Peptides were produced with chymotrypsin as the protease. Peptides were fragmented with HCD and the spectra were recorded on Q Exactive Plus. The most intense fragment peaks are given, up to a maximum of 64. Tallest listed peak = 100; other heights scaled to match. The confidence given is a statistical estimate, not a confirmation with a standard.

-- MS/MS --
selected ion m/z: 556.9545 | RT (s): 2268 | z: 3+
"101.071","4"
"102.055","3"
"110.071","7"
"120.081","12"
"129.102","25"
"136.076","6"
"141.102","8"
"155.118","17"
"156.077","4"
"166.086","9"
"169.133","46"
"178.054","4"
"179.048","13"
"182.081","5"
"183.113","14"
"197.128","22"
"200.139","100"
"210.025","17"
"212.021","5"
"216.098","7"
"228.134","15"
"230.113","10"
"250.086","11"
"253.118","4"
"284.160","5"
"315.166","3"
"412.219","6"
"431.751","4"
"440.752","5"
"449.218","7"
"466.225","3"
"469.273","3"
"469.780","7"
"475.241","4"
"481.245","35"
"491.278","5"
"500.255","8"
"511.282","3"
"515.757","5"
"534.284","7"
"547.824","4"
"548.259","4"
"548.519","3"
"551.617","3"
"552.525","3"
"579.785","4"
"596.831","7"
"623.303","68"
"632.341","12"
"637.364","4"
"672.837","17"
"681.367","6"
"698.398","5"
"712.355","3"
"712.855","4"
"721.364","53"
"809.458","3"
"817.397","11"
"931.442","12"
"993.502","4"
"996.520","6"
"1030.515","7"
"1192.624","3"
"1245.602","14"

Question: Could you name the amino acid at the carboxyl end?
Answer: Residue: cysteine (C).

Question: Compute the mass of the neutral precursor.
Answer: 1667.842 Da = 3 × (m/z − 1.00728).

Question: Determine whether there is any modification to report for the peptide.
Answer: Yes, it is modified: carbamidomethylation on C15.

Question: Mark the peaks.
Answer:
ion	m/z
imm(Q)	101.071
internal PV-28	169.133
y1	179.048
internal PV	197.128
a2	200.139
internal SQ	216.098
b2	228.134
y2	250.086
internal PVS	284.160
internal VSQ	315.166
internal PVSQ	412.219
y4	449.218
y8^2+	466.225
y13^3+	481.245
b5	511.282
y9^2+	515.757
y10^2+	579.785
y11^2+	623.303
y12^2+	672.837
y13-18^2+	712.355
y13-17^2+	712.855
y13^2+	721.364
y7	817.397
y8	931.442
y9	1030.515
y11	1245.602

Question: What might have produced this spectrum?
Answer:
1) NIPVSQVNPRDAKAC[+57.0215]: 0.99